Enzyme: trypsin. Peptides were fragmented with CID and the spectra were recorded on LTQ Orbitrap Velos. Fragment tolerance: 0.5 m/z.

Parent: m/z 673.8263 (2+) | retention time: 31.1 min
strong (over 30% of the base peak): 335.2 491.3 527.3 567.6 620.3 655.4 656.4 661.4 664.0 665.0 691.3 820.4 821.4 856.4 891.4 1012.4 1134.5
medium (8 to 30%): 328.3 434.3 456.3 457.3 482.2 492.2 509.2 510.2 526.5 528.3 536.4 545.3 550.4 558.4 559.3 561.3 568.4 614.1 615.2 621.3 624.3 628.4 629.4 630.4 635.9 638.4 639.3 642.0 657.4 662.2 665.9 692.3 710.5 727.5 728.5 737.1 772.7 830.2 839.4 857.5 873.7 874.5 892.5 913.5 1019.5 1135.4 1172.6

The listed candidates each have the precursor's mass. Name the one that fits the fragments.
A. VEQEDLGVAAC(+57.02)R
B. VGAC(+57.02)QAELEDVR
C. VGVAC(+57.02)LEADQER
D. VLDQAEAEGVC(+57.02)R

Result: D, VLDQAEAEGVC(+57.02)R.

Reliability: confident, 99%
Peak identities:
y2: 335.2
y3: 434.3
y4: 491.3
y5: 620.3
y6: 691.3
y7: 820.4
y8: 891.4
y9: 1019.5
y10: 1134.5
y11++: 624.3
b3: 328.3
b4: 456.3
b5: 527.3
b6: 656.4
b7: 727.5
b8: 856.4
b9: 913.5
b10: 1012.4
b11: 1172.6
b6-H2O: 638.4
b8-NH3: 839.4
b5-NH3 or y9++: 510.2
prec-H2O++: 665.0
y4 iso1: 492.2
b5 iso1: 528.3
y5 iso1: 621.3
b6 iso1: 657.4
y6 iso1: 692.3
b7 iso1: 728.5
y7 iso1: 821.4
b8 iso1: 857.5
y8 iso1: 892.5
y10 iso1: 1135.4